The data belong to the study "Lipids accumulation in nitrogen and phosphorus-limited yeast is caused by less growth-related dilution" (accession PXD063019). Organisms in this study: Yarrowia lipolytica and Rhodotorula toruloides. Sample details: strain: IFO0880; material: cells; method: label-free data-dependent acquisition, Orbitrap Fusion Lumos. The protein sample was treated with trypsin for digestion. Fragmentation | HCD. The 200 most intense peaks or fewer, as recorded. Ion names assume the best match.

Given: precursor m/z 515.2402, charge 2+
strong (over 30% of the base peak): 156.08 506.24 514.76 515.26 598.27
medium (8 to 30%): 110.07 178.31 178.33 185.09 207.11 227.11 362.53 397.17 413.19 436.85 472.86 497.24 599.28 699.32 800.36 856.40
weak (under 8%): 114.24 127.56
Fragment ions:
- 156.08: y1 +H
- 227.11: y2 +A
- 413.19: y3 +W
- 598.27: y5 +GQ
- 699.32: y6 +T
- 800.36: y7 +T
- 856.40: b8-H2O
- 506.24: precursor-H2O++
- 110.07: H immonium
- 599.28: y5 isotope
Top hit: QTTTGQWAH (0.99)
PTMs: none; Elemental formula: C44H64N14O15; Error: -1.7 ppm; Share of listed intensity explained: 55%; Bond coverage: 6 of 8; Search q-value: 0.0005; Neutral mass: 1028.466 Da